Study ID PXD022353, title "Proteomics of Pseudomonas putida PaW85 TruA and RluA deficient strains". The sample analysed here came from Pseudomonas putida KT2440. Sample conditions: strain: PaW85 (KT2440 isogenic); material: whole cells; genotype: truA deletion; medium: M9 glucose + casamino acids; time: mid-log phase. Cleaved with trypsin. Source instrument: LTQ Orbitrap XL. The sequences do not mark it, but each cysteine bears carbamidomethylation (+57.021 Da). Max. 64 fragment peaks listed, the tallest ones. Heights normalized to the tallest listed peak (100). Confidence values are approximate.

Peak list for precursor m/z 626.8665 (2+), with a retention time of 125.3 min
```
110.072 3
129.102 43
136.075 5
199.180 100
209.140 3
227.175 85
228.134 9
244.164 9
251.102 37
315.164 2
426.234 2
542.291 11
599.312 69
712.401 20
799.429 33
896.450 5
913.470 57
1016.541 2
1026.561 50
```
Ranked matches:
* LLLNSIGPNSPK, 0.99
Calculated mass: 1251.7187 Da; Error: -0.2 ppm; Precursor neutral mass: 1251.718 Da; Residues whose order the peaks leave open: P8-S10, P11-K12
Matched peaks: 129.102: y1-H2O; 199.180: a2; 227.175: b2; 228.134: int. LN; 244.164: y2; 315.164: int. LNS; 542.291: y5; 599.312: y6; 712.401: y7; 799.429: y8; 896.450: y9-NH3; 913.470: y9; 1026.561: y10